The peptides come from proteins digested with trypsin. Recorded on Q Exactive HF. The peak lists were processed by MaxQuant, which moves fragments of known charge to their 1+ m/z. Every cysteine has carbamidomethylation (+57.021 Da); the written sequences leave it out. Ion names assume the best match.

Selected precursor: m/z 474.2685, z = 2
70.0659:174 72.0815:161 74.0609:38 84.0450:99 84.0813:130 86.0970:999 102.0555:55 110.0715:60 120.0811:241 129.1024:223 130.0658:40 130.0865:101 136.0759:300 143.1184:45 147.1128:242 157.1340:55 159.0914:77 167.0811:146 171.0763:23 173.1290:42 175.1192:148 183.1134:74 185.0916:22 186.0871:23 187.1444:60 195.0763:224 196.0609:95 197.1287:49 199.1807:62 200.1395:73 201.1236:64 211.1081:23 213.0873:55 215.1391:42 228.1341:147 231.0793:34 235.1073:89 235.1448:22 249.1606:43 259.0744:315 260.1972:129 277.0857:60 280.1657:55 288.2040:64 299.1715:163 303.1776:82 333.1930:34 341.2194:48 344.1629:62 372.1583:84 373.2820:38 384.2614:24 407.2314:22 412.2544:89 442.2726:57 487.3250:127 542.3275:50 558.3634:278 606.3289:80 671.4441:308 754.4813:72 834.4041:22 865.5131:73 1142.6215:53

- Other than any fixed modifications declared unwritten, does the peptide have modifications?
  Yes, it is modified: oxidation on M2.

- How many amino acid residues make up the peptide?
  Length: 8 residues.

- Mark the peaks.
  m/z 86.10: immonium L/I
m/z 259.07: b2-H2O
m/z 671.44: y6
m/z 558.36: y5
m/z 147.11: y1
m/z 129.10: y1-H2O
m/z 299.17: internal-IAN
m/z 84.08: immonium K-NH3
m/z 260.20: y2
m/z 487.33: y4
m/z 130.09: y1-NH3
m/z 84.05: immonium E-H2O
m/z 412.25: internal-IANL
m/z 372.16: b3-H2O
m/z 754.48: y7-CH4SO
m/z 277.09: b2
m/z 102.06: a1
m/z 213.09: b2-CH4SO
m/z 341.22: internal-NLL
m/z 373.28: y3

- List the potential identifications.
  EM[Oxidation]IANLLK
Estimated confidence: fairly confident, 90%

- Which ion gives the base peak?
  The ion observed at m/z 86.0970 is immonium L/I. It represents the immonium ion of leucine or isoleucine.

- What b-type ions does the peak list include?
  b2.